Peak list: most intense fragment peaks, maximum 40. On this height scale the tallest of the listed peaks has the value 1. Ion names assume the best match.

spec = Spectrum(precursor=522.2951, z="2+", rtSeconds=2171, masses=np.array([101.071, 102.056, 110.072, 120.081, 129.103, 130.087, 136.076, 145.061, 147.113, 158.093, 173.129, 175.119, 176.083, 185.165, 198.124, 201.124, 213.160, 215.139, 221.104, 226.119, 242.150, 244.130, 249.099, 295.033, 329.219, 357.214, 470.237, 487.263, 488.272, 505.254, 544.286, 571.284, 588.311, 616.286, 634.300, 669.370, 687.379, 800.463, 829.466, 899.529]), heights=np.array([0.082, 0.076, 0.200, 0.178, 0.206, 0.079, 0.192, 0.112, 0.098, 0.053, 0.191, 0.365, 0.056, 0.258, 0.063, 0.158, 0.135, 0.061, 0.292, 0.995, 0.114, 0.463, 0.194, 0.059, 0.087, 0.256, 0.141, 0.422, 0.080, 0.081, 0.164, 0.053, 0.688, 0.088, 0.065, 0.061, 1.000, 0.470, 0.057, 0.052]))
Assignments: 175.119: y1+ +R | 487.263: y4+ +PSQ | 588.311: y5+ +T | 687.379: y6+ +V | 800.463: y7+ +I | 899.529: y8+ +V | 145.061: b1+ +[+43.0058]-T | 244.130: b2+ +V | 357.214: b3+ +I | 158.093: y1-NH3+ | 470.237: y4-NH3+ | 571.284: y5-NH3+ | 669.370: y6-H2O+ | 226.119: b2-H2O+ | 329.219: a3+ | 173.129: int. VT-CO | 185.165: int. VI-CO | 201.124: int. VT | 213.160: int. VI | 101.071: Q immonium
Putative peptide: [+43.0058]-TVIVTPSQR
Match confidence: confident
PTMs: carbamylation on the N-terminus; Theoretical neutral mass: 1042.5771 Da; Precursor mass error: -1.4 ppm; Cleavages seen: 6 of 8; Source protein: Phosphoenolpyruvate carboxykinase [GTP], mitochondrial (PCK2, Q16822); Position in protein: 109-117; Protein's organism: Homo sapiens; Order not shown by the fragments: P6-Q8

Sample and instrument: Source organism: Homo sapiens. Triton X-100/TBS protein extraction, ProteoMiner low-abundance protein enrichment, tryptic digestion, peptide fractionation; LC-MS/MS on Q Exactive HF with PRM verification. Sample conditions: material: liver tissue; method: LC-MS/MS, Q Exactive HF. Proteolysis: trypsin. Fragmented using HCD.